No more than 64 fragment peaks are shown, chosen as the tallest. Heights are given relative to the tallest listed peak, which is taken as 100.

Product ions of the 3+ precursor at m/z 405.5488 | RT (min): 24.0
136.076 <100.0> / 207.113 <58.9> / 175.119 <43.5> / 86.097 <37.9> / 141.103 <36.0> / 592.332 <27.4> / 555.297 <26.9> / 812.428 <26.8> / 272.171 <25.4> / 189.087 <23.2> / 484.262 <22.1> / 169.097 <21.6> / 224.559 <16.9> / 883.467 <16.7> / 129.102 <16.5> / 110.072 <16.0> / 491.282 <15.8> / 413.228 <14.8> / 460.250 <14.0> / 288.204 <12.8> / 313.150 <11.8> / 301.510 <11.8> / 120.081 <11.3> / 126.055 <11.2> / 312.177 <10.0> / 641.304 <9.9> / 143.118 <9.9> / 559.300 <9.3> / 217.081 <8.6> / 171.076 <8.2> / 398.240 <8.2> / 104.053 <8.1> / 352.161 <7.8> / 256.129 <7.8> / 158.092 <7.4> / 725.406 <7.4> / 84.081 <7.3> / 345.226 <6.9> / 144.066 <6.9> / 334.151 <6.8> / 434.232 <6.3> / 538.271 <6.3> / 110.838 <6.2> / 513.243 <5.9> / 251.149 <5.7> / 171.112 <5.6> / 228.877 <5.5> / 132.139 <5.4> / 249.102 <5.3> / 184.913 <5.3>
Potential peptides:
* AYPASGIAATHR (prob. 0.99)
Modified residues: none | Elemental formula: C53H83N17O16 | Monoisotopic mass: 1213.6204 Da | Error: +3.5 ppm | Matched intensity: 60% | From protein: Glutamate synthase large subunit (gltB, A0ABY6I6H1) | Residues: 788-799 | Taxon: Streptomyces peucetius | Observed mass: 1213.625 Da | Residues the ladder does not order: A1-P3, G6-I7
Peak labels:
- 175.119: y1+ +R
- 312.177: y2+ +H
- 413.228: y3+ +T
- 207.113: y3++
- 484.262: y4+ +A
- 555.297: y5+ +A
- 725.406: y7+ +GI
- 812.428: y8+ +S
- 883.467: y9+ +A
- 158.092: y1-NH3+
- 538.271: y5-NH3+
- 141.103: PA-CO internal
- 143.118: GI-CO internal
- 169.097: PA internal
- 171.112: GI internal
- 256.129: PAS internal
- 313.150: PASG internal
- 86.097: Imm-L/I
- 110.072: Imm-H
- 136.076: Imm-Y

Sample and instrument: The sample was taken from Streptomyces peucetius subsp. caesius. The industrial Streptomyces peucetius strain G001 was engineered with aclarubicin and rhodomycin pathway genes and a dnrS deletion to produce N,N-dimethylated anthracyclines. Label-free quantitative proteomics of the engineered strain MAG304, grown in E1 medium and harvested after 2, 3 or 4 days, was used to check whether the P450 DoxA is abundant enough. The protein sample was treated with trypsin for digestion. Precursors were fragmented using HCD; instrument: Q Exactive HF.